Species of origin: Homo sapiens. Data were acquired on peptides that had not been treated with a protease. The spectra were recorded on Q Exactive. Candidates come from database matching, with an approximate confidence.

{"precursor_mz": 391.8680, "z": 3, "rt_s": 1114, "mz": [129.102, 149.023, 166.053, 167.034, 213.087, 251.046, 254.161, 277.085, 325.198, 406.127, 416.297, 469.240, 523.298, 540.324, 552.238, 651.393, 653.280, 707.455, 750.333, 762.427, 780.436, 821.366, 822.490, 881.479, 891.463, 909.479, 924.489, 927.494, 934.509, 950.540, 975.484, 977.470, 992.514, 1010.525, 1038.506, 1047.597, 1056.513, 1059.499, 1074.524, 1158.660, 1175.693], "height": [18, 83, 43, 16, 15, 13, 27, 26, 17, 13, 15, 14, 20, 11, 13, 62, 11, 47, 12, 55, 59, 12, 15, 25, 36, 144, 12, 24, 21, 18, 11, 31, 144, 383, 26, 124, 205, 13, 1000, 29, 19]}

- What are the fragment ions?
  y(1) = 166.053; int PR = 254.161; y(2)-H2O = 277.085; int PRA = 325.198; y(3)-H2O = 406.127; int PRAPT = 523.298; y(4) = 552.238; int PRAPTK = 651.393; y(5) = 653.280; y(6) = 750.333; y(7) = 821.366; y(8) = 977.470; y(9)-CH4SO = 1010.525; y(9)-H2O = 1056.513; y(9) = 1074.524

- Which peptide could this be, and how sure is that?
  VPRAPTKEEM[Oxidation] (0.99)
Looks chimeric with: KPQDYKKRL (3+, m/z 392.57): y(3) = 416.297; b(4) = 469.240; y(5) = 707.455; y(7) = 950.540; y(8) = 1047.597